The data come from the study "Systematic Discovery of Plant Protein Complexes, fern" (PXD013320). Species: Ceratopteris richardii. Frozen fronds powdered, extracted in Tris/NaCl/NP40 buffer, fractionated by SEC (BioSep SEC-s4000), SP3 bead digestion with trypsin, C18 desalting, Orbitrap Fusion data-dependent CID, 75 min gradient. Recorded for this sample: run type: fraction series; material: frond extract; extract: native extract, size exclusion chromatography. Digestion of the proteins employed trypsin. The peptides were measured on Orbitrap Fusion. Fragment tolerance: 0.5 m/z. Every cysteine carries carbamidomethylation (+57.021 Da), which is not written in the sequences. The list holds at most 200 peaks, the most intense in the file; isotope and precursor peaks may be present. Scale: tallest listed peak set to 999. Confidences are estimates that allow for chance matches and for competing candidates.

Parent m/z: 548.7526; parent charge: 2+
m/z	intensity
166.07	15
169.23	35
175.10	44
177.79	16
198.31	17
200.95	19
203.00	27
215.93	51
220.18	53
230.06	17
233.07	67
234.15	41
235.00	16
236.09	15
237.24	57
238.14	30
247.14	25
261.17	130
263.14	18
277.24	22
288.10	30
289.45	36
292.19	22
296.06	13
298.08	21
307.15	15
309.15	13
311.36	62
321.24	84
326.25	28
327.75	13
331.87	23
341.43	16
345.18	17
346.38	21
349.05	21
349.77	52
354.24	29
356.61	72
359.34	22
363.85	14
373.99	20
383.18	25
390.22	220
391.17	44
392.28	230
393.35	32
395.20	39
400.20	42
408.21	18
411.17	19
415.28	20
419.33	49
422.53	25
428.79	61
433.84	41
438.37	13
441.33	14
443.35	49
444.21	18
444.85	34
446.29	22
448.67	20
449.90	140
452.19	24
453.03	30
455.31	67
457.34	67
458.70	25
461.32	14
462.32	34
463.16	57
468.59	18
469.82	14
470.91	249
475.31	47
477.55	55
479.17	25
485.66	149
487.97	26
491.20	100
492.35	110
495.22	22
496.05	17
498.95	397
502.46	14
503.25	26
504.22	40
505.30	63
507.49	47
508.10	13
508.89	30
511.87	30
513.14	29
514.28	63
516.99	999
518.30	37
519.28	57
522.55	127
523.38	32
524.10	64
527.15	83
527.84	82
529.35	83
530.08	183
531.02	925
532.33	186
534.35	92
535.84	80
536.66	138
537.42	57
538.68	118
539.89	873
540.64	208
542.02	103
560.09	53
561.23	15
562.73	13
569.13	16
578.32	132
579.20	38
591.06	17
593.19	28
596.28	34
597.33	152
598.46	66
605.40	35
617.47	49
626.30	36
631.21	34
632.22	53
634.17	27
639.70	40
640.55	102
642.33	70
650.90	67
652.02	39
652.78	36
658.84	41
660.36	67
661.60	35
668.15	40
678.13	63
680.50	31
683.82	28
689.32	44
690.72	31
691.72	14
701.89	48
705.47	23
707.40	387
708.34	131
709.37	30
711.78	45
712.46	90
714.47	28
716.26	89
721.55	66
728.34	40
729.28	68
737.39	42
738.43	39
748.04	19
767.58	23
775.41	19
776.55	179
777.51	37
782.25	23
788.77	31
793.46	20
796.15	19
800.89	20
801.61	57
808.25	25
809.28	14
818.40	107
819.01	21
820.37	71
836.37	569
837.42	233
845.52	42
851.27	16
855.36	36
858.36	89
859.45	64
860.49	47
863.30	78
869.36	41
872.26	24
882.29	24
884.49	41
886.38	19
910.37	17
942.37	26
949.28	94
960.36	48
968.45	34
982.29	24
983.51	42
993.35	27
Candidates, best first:
1. M(+15.99)LEEWASSK: 0.99
Modifications: oxidation on M1; Precursor mass error: -0.0 ppm; Matched intensity: 24%; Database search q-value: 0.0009; Organism: Ceratopteris richardii; Neutral mass: 1095.491 Da; Residues the ladder does not order: M1-L2, S7-K9
Labelled peaks: 321.24 y3 | 392.28 y4 | 578.32 y5 | 707.40 y6 | 836.37 y7 | 261.17 b2 | 390.22 b3 | 519.28 b4 | 689.32 y6-H2O | 818.40 y7-H2O | 539.89 precursor-H2O++ | 391.17 b3 iso1 | 393.35 y4 iso1 | 579.20 y5 iso1 | 708.34 y6 iso1 | 837.42 y7 iso1